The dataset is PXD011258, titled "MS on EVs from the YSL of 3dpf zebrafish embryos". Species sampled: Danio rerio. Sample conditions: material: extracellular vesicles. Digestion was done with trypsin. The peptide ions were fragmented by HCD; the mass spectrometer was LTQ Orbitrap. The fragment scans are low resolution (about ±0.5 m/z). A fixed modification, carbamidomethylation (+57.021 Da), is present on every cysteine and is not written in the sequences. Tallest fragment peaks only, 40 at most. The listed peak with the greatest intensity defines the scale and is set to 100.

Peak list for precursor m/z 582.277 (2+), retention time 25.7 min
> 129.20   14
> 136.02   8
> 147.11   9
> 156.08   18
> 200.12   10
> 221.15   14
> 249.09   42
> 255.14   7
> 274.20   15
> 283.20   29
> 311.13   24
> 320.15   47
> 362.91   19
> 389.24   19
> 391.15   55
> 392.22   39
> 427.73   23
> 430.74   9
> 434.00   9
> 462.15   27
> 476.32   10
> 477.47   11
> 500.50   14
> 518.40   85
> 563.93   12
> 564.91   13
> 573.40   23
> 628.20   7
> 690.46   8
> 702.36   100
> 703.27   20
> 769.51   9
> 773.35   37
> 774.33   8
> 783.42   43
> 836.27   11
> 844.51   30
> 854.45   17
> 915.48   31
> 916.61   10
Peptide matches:
- (pyro)-QHAAAPTDDRV (confidence 99%)
Share of listed intensity explained: 51% | Backbone bonds with an ion: 6 of 10 | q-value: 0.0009 | Protein match: Proteolipid protein 2 (plp2b, B0S6H4) | Position in protein: 143-153 | Species: Danio rerio | Order taken from the database: Q1-H2, P6-D8, R10-V11
Peak labels: {"y6": 702.36, "b4": 391.15, "b3": 320.15, "b2": 249.09, "y7": 773.35, "y9": 915.48, "y8": 844.51, "b5": 462.15, "prec-H2O++": 573.40, "y6 13C": 703.27, "y3": 389.24, "y2": 274.20, "a2": 221.15, "y9 13C": 916.61, "y7 13C": 774.33}